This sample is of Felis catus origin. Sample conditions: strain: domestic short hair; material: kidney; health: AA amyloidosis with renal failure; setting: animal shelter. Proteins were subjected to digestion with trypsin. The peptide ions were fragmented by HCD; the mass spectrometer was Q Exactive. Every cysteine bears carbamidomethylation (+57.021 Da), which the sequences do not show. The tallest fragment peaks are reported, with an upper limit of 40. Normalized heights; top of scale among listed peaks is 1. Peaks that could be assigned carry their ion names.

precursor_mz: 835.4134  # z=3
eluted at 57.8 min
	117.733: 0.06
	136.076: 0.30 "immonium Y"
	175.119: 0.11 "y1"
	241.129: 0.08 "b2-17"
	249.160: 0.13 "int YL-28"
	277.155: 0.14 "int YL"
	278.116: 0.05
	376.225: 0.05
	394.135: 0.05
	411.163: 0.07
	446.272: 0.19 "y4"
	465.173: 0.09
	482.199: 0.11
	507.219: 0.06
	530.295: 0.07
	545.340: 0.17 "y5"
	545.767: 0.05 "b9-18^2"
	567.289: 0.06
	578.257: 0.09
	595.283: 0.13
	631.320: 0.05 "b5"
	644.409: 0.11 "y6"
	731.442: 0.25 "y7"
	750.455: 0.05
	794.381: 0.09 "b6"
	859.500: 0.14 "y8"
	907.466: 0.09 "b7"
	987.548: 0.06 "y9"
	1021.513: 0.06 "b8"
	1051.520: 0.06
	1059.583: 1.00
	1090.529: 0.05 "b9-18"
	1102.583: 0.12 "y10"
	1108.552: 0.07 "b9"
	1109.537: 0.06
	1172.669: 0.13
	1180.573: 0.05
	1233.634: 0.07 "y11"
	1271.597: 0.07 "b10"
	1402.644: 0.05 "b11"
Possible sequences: {"TRPEFYLNSYMDQQSVVSAIR": "almost certain"}
PTMs: none
Chemical formula: C110H170N30O35S
Intensity explained: 52%
Bonds covered: 14 of 20
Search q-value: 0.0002
Source protein: Collagen type VI alpha 3 chain (COL6A3, A0ABI7X184)
Position in protein: 870-890
Order taken from the database: T1-F5, S18-I20